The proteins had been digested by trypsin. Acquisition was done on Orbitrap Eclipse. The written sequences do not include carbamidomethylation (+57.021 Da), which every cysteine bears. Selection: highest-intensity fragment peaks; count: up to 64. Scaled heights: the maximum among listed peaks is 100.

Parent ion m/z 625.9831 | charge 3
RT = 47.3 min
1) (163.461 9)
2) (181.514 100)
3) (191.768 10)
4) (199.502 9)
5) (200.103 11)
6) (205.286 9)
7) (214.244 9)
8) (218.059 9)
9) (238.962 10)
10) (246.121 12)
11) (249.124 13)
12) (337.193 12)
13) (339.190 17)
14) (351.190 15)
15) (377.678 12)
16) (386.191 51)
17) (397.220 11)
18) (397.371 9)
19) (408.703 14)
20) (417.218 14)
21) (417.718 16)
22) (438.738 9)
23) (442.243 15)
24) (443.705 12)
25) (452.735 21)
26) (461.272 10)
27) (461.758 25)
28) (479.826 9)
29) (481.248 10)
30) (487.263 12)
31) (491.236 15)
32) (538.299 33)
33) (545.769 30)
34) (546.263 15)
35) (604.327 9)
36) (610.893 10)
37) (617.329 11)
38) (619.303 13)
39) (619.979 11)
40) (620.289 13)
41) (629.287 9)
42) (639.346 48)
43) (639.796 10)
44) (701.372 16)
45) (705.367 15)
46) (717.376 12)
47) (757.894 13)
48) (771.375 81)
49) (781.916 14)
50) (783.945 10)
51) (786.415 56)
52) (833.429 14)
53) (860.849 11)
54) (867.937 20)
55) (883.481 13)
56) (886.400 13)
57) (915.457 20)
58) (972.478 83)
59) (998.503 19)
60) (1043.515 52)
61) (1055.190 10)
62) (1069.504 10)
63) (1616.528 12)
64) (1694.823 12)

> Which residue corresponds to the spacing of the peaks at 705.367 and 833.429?
Here the gap is 128.062, a match for glutamine (Q) with its residue mass of 128.059.

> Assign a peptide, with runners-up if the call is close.
* KRSDAFQAGEFTSYLR (confidence 99%)

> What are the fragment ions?
b7-NH3++: 408.703
b7++: 417.218
b8++: 452.735
b9++: 481.248
b4: 487.263
y4: 538.299
b10++: 545.769
b11++: 619.303
p-H2O+++: 619.979
y5: 639.346
b6: 705.367
y6: 786.415
b7: 833.429
y7: 915.457
y8: 972.478
y9: 1043.515

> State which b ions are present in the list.
b4, b6, b7, b8, b9, b10 and b11.